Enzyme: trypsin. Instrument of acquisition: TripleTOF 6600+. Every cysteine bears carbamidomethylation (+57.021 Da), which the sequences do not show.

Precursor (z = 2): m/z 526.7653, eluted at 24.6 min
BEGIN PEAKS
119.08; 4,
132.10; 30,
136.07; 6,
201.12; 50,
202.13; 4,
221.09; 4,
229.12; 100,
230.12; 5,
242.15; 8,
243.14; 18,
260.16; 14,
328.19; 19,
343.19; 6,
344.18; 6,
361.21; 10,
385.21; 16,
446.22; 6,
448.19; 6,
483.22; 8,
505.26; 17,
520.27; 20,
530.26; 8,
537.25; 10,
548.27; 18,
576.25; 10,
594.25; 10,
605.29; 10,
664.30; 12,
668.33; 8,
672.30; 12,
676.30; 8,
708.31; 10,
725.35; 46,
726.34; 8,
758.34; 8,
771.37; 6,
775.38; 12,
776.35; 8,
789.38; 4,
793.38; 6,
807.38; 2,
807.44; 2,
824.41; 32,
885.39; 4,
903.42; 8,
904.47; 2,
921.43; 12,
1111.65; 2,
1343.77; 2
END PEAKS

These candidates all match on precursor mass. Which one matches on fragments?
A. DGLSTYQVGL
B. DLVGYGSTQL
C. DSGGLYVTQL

(B)
Count of matched b and y ions: 2 for A, 14 for B and 5 for C.

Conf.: 0.99
Matched peaks:
229.12 → b2
201.12 → a2
725.35 → y7
824.41 → y8
132.10 → y1
328.19 → b3
548.27 → b5
243.14 → y2-NH3
505.26 → y5
385.21 → b4
260.16 → y2
921.43 → b9
361.21 → y3
605.29 → b6
708.31 → y7-NH3
242.15 → y2-H2O
530.26 → b5-H2O
668.33 → y6
903.42 → b9-H2O
793.38 → b8
136.07 → imm Y
343.19 → y3-H2O
344.18 → y3-NH3
807.38 → y8-NH3